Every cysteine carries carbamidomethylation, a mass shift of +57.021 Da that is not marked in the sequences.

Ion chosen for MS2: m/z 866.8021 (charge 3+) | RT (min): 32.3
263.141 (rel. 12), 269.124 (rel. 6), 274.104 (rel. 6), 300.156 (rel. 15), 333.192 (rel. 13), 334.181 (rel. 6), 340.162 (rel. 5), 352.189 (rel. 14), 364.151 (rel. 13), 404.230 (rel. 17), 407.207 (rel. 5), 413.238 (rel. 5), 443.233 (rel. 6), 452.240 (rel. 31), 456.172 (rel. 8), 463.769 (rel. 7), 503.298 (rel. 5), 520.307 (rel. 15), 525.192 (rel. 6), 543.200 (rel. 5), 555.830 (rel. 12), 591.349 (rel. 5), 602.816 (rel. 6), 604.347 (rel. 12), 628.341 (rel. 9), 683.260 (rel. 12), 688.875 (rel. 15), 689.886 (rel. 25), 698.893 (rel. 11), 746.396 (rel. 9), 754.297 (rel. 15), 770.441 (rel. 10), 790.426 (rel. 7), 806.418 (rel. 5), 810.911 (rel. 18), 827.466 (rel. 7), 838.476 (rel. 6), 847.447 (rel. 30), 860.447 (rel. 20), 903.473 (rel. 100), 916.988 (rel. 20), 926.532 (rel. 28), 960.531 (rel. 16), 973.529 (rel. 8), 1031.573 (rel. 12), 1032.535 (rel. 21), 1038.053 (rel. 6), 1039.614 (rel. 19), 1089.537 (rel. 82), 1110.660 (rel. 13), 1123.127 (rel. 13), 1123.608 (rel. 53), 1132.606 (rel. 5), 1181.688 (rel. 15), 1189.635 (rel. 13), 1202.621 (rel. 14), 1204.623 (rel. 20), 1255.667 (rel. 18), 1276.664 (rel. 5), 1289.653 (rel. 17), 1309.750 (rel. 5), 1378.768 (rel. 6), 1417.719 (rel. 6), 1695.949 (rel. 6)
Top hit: KVSVGEAVGVIAAQSIGEPGTQLTMR
Assignment confidence: 90%
Modified residues: none; Mass error: -0.1 ppm; Share of listed intensity explained: 50%; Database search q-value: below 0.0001; Protein match: DNA-directed RNA polymerase subunit beta' (rpoC, Q1D7U2); Observed mass: 2597.384 Da; Residues the ladder does not order: K1-V8, G17-E18, G20-L23, T24-R26
Matched peaks:
| m/z | ion |
|---|---|
| 300.156 | internal EAV |
| 407.207 | y(3) |
| 443.233 | y(8)-H2O^2 |
| 452.240 | y(8)^2 |
| 463.769 | b(10)^2 |
| 520.307 | b(11)^2 |
| 555.830 | b(12)^2 |
| 591.349 | b(13)^2 |
| 689.886 | b(15)-H2O^2 |
| 698.893 | b(15)^2 |
| 770.441 | b(8) |
| 806.418 | y(7) |
| 827.466 | b(9) |
| 903.473 | y(8) |
| 916.988 | b(20)-NH3^2 |
| 926.532 | b(10) |
| 1039.614 | b(11) |
| 1089.537 | y(10) |
| 1110.660 | b(12) |
| 1181.688 | b(13) |
| 1202.621 | y(11) |
| 1289.653 | y(12) |
| 1309.750 | b(14) |
| 1378.768 | b(15)-H2O |
| 1417.719 | y(13) |

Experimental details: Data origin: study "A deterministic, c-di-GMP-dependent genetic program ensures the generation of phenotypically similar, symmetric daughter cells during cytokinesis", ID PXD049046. Taxon: Myxococcus xanthus. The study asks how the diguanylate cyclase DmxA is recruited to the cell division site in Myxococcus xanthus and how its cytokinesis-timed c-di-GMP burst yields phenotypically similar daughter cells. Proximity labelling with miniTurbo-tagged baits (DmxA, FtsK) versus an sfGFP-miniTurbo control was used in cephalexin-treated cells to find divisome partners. Sample conditions: material: cells; treatment: biotin 100 µM and cephalexin 35 µg/ml; time: 4 h; medium: 1% CTT liquid medium; extract: streptavidin enrichment of biotinylated proteins, on-bead tryptic digest. Protein cleavage by trypsin. The mass spectrometer used was Orbitrap Exploris 480, with HCD as the fragmentation method.